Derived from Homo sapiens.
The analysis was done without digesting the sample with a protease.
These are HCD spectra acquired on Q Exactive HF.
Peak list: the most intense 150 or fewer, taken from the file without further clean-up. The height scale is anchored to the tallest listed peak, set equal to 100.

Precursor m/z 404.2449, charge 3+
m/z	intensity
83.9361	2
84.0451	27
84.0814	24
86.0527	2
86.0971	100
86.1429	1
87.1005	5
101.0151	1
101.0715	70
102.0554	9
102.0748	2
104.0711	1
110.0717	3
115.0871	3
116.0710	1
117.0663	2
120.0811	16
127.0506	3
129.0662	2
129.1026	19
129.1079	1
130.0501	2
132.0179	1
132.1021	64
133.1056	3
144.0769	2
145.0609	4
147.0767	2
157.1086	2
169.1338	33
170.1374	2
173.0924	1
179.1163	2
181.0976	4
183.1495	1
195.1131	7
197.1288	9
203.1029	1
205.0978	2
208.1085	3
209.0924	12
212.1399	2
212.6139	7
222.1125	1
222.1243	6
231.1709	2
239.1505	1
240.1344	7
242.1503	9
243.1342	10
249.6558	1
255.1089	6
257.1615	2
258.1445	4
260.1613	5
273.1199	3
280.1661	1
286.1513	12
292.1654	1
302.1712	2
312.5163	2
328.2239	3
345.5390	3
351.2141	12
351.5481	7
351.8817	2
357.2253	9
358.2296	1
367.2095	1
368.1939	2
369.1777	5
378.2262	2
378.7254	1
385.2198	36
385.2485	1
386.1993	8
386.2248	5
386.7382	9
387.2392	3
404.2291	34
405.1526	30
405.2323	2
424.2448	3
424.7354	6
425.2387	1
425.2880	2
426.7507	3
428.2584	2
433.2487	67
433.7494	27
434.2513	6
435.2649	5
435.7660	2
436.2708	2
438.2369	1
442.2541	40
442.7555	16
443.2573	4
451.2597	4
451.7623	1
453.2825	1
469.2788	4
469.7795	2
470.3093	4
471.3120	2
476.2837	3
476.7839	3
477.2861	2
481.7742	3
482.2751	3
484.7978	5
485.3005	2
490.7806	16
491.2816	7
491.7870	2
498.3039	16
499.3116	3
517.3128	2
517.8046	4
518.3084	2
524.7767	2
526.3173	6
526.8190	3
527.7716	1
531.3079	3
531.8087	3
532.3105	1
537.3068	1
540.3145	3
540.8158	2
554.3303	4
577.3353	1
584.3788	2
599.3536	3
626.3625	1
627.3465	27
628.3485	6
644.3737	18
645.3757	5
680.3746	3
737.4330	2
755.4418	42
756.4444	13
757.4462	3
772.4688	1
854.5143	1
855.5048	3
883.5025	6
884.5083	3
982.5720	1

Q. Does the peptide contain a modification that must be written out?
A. No, none.

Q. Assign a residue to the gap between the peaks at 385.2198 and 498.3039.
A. Observed 113.0841, residue mass 113.0841, matched to leucine or isoleucine (L/I).

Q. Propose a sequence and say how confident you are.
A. REVLEKQPVL
Probability correct: 0.99
Lower-ranked matches: nothing close

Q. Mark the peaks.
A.
y1	132.10
y2	231.17
y3	328.22
y5	584.38
b2	286.15
b3	385.22
b4	498.30
b4²⁺	249.66
b5	627.35
b6	755.44
b6²⁺	378.23
b7	883.50
b7²⁺	442.25
b8²⁺	490.78
b9²⁺	540.31
b3-H2O	367.21
b3-NH3	368.19
b6-H2O	737.43
b7-H2O²⁺	433.25
b8-H2O²⁺	481.77
b9-H2O²⁺	531.31
a3	357.23
a4	470.31
a5	599.35
a7	855.50
internal-PV-CO	169.13
internal-PV	197.13
internal-EK-H2O	240.13
internal-LE	243.13
internal-KQ	257.16
internal-EK	258.14
internal-KQPV	453.28
Imm-E-H2O	84.05
Imm-K-NH3	84.08
Imm-L/I	86.10
Imm-Q	101.07
Imm-E	102.06
Imm-L/I 13C	87.10
Imm-Q 13C	102.07
y1 13C	133.11
internal-PV-CO 13C	170.14
a3 13C	358.23
b6²⁺ 13C	378.73
b3 13C	386.22
b7-H2O²⁺ 13C	433.75
b7-H2O²⁺ 13C2	434.25
b7²⁺ 13C	442.76
b7²⁺ 13C2	443.26
a4 13C	471.31
b8-H2O²⁺ 13C	482.28
b8²⁺ 13C	491.28
b8²⁺ 13C2	491.79
b4 13C	499.31
b9-H2O²⁺ 13C	531.81
b9-H2O²⁺ 13C2	532.31
b9²⁺ 13C	540.82
b5 13C	628.35
b6 13C	756.44
b6 13C2	757.45
b7 13C	884.51